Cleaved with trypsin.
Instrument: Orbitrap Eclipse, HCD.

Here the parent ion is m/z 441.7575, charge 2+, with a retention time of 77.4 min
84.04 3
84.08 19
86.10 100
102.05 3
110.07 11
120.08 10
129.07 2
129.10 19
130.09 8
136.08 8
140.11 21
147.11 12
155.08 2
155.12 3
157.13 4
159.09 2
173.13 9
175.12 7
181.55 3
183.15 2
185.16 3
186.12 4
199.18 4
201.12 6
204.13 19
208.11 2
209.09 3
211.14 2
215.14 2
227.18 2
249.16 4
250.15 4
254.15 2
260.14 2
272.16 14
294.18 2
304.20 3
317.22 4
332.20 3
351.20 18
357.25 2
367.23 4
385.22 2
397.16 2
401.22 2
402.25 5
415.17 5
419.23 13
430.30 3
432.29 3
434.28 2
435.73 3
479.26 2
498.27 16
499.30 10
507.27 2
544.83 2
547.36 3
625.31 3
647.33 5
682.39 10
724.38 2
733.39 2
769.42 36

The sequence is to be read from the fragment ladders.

Precursor neutral mass is 881.500 Da (m/z 441.7575, charge state 2+).

From a start of water plus a proton (19.018), the y ions read from the C-terminal end:
y1 147.11: +128.09 = K
y2 204.13: +57.02 = G
y3 351.20: +147.07 = F
y4 498.27: +147.07 = F
y? 682.39: +184.12 = a gap that fits A + L/I (order open)
y? 769.42: +87.03 = S
Mass difference, last y ion to MH+: 113.09 = L/I

Putting the steps together: LS[184.12 Da]FFGK. This is not a full sequence. L = Leu or Ile.

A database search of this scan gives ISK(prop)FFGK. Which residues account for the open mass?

184.12 = K(prop) (calculated 184.121)
Calculated mass 881.501 Da; observed 881.500 Da.

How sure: 0.90
Fragment annotation:
imm K-NH3 84.08
imm L/I 86.10
imm F 120.08
y1-H2O 129.10
y1-NH3 130.09
y1 147.11
a2 173.13
y2-H2O 186.12
b2 201.12
y2 204.13
internal-SK(prop)-H2O 254.15
internal-SK(prop) 272.16
internal-K(prop)F-CO 304.20
internal-K(prop)F 332.20
y3 351.20
a3 357.25
b3-H2O 367.23
y6++ 385.22
internal-SK(prop)F-H2O 401.22
internal-SK(prop)F 419.23
internal-K(prop)FF 479.26
y4 498.27
y5 682.39
y6 769.42